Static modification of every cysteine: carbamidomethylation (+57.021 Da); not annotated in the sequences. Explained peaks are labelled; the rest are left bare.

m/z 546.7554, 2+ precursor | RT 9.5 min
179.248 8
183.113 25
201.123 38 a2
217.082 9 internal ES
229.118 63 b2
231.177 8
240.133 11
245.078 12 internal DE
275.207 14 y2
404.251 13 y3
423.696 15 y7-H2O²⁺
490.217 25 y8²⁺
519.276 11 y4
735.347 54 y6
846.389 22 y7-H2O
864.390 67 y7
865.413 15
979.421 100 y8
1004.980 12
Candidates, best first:
1. LDESEDEKK 99%
Elemental formula: C44H73N11O21; Monoisotopic mass: 1091.4982 Da; Backbone bonds with an ion: 6 of 8; Residues whose order the peaks leave open: S4-E5

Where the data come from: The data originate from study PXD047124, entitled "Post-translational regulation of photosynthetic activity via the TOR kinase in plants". Species: Nicotiana benthamiana. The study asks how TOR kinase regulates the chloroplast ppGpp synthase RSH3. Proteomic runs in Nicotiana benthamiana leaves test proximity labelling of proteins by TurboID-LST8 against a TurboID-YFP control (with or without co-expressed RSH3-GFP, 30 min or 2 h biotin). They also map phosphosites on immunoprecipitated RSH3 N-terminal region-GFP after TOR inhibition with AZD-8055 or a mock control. Conditions of this sample: material: leaf; treatment: biotin labelling; time: 2 h; extract: streptavidin enrichment of biotinylated proteins. The digest was prepared with trypsin. Fragmentation was carried out by HCD, with Q Exactive as the instrument.